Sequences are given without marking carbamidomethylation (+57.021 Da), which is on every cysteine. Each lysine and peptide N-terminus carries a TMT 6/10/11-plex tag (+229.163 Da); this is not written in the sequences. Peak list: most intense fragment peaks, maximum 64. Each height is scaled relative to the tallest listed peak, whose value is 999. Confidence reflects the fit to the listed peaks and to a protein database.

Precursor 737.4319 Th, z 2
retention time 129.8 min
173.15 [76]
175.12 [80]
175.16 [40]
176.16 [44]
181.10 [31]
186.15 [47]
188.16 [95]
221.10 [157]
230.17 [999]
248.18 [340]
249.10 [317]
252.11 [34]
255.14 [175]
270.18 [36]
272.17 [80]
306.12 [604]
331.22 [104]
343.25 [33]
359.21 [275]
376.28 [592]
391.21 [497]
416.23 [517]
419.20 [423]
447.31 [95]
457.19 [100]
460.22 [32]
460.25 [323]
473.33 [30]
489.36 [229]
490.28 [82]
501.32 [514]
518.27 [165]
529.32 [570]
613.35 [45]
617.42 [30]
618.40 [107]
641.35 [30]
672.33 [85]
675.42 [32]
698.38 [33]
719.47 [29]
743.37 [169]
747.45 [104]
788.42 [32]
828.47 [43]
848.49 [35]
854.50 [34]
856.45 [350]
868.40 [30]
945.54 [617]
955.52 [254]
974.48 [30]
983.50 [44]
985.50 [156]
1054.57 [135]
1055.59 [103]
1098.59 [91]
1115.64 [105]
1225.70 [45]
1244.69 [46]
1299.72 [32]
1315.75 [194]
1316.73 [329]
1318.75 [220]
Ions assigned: 376.28 [y1 +K], 489.36 [y2 +I], 618.40 [y3 +E], 747.45 [y4 +E], 848.49 [y5 +T], 945.54 [y6 +P], 1115.64 [y8 +GL], 359.21 [b1 +E], 416.23 [b2 +G], 529.32 [b3 +L], 856.45 [b6 +PTE], 985.50 [b7 +E], 1098.59 [b8 +I], 331.22 [a1], 501.32 [a3], 828.47 [a6], 457.19 [int. PTEE], 230.17 [intact tag]
Call: EGLPTEEIK 0.99
Elemental formula: C60[13C]8H114N12[15N]2O21 | Calculated monoisotopic mass: 1472.8492 Da | Precursor error: +0.0 ppm | Bonds covered: 8 of 8 | Organism: Homo sapiens | Measured neutral mass: 1472.849 Da | Residues whose order the peaks leave open: none

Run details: The sample under study is from Homo sapiens. The sample: material: lung tissue; clinical group: never-smoker lung adenocarcinoma without EGFR or ALK alteration; extract: tryptic peptides, high-pH reversed-phase fraction, global proteome; fraction: 21. The digesting enzyme was trypsin. Spectra from Q Exactive, fragmentation method HCD.